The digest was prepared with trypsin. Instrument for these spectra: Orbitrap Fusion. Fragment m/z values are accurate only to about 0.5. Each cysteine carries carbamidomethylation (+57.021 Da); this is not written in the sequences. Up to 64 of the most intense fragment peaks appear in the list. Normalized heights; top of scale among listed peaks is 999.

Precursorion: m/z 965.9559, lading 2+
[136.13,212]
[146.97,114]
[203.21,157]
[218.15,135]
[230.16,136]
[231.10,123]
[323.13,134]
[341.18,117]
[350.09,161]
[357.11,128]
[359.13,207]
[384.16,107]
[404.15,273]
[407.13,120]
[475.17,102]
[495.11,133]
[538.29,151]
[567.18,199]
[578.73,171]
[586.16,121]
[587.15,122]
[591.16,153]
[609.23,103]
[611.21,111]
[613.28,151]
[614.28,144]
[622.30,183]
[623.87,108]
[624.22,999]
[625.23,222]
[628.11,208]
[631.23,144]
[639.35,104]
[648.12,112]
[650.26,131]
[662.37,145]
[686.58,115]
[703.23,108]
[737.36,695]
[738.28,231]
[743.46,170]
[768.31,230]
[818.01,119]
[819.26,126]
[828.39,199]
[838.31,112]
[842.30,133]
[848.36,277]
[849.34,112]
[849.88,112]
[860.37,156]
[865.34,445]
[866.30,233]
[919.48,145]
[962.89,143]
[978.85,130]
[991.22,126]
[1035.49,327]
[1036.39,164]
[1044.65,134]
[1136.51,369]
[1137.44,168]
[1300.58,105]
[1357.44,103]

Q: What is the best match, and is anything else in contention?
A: TEQTDGYTAVQIGYGEAK
Conf.: 0.99

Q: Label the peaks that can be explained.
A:
* 624.22 = y(6)
* 737.36 = y(7)
* 865.34 = y(8)
* 1136.51 = y(11)
* 1035.49 = y(10)
* 848.36 = y(8)-NH3
* 404.15 = y(4)
* 866.30 = y(8) isotope
* 738.28 = y(7) isotope
* 625.23 = y(6) isotope
* 136.13 = imm Y
* 359.13 = b(3)
* 567.18 = y(5)
* 1137.44 = y(11) isotope
* 1036.39 = y(10) isotope
* 218.15 = y(2)
* 650.26 = y(12) 2+
* 341.18 = b(3)-H2O
* 146.97 = y(1)
* 849.34 = y(8)-NH3 isotope

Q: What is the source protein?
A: Large ribosomal subunit protein uL3 (rplC, Q110A7), residues 41 to 58.